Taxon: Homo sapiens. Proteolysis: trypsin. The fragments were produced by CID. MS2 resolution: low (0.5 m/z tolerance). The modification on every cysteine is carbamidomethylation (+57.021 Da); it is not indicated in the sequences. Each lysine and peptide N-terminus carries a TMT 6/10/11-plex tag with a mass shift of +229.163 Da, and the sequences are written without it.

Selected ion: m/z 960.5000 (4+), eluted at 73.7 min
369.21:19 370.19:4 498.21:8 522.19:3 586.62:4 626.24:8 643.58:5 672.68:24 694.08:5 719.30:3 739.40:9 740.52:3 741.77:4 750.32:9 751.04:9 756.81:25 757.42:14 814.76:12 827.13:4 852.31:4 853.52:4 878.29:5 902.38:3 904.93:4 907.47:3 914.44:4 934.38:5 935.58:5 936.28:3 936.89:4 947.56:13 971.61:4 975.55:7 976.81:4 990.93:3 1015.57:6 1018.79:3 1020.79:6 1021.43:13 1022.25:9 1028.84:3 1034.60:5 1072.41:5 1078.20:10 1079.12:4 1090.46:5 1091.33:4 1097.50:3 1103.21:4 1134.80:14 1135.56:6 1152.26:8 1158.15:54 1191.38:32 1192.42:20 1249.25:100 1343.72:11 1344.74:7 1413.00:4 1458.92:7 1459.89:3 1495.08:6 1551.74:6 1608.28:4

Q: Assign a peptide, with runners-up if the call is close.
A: REDAITQQNTIQNEAVNLLDPGSSYLLQEPPR
Chance of being right: 0.99
Lower-ranked matches: none close

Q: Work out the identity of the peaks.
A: y3 at 369.21, y5 at 626.24, y12^2 at 672.68, b10^2 at 694.08, y6 at 739.40, y6 13C at 740.52, b11^2 at 750.32, b12^2 at 814.76, b15^2 at 971.61, y8 at 1015.57, b16^2 at 1021.43, b17^2 at 1078.20, b18^2 at 1134.80, b19^2 at 1191.38, y12 at 1343.72, y12 13C at 1344.74, b24^2 at 1413.00

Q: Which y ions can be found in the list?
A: y3, y5, y6, y8 and y12.

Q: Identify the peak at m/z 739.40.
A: m/z 739.40 is due to y6, that is, the last 6 residues (LQEPPR), charge 1+.

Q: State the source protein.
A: PRKC apoptosis WT1 regulator protein (PAWR, Q96IZ0), residues 189 to 220.

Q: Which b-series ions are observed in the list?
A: b10, b11, b12, b15, b16, b17, b18, b19 and b24.